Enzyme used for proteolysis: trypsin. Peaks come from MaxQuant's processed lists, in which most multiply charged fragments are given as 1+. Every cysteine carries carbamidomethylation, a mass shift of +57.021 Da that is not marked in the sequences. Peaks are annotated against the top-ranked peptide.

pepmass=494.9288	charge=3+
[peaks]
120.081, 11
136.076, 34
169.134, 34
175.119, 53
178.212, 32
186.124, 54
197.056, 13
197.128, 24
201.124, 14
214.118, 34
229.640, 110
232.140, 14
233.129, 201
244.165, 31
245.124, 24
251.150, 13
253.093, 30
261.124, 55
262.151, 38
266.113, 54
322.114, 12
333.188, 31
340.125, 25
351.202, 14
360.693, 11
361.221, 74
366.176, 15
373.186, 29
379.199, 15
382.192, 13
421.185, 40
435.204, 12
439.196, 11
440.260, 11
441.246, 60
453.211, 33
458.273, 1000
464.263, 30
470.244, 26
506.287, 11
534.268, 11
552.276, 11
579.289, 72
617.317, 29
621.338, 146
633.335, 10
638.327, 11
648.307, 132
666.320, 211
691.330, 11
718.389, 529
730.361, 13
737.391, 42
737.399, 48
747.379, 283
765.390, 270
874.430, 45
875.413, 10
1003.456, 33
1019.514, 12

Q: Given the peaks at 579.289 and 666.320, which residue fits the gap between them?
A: That is a gap of 87.031, so it matches serine (S) (residue mass 87.032).

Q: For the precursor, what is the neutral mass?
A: Using (m/z − 1.00728) × 3, the mass is 1481.765 Da.

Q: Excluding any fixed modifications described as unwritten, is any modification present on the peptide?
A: Negative.

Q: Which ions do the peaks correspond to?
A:
* 175.119 = y(1) +R
* 262.151 = y(2) +S
* 361.221 = y(3) +V
* 458.273 = y(4) +P
* 229.640 = y(4)^2
* 621.338 = y(5) +Y
* 718.389 = y(6) +P
* 1019.514 = y(9) +DSV
* 214.118 = b(2) +NV
* 464.263 = b(4) +IH
* 579.289 = b(5) +D
* 666.320 = b(6) +S
* 765.390 = b(7) +V
* 245.124 = y(2)-17
* 440.260 = y(4)-18
* 441.246 = y(4)-17
* 648.307 = b(6)-18
* 747.379 = b(7)-18
* 186.124 = a(2)
* 638.327 = a(6)
* 737.391 = a(7)
* 169.134 = VP-28 internal
* 197.128 = VP internal
* 233.129 = PY-28 internal
* 251.150 = IH internal
* 253.093 = HD internal
* 261.124 = PY internal
* 322.114 = HDS-18 internal
* 340.125 = HDS internal
* 366.176 = IHD internal
* 439.196 = HDSV internal
* 453.211 = IHDS internal
* 136.076 = imm. Y

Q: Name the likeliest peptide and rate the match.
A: NVIHDSVPYPVSR (very strong)

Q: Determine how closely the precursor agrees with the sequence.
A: Calculation gives m/z 494.9282, hence an error of +1.3 ppm.

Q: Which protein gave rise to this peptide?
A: SFRICE_036744 (LOC118281580, A0A2H1VT76, Spodoptera frugiperda), residues 106 to 118 (other genes whose proteins hold it: 1).